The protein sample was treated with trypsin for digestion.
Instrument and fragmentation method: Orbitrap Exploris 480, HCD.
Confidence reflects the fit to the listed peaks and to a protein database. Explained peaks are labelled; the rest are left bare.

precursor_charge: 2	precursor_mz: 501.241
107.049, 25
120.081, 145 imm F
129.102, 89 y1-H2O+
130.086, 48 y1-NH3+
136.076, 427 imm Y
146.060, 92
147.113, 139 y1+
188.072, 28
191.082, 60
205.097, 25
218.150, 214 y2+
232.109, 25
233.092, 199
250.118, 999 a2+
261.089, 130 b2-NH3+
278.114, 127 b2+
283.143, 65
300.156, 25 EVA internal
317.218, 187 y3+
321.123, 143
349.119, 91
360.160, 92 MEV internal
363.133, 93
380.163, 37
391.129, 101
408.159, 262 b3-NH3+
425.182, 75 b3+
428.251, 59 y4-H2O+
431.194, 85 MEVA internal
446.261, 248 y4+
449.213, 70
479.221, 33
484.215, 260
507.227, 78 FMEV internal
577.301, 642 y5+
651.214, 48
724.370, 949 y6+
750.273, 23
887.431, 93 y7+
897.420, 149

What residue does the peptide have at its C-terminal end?
Lysine [K].

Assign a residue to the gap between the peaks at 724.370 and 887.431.
The spacing comes out at 163.061. That corresponds to tyrosine (Y), residue mass 163.063.

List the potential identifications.
#1 NYFMEVAK (confidence 99%)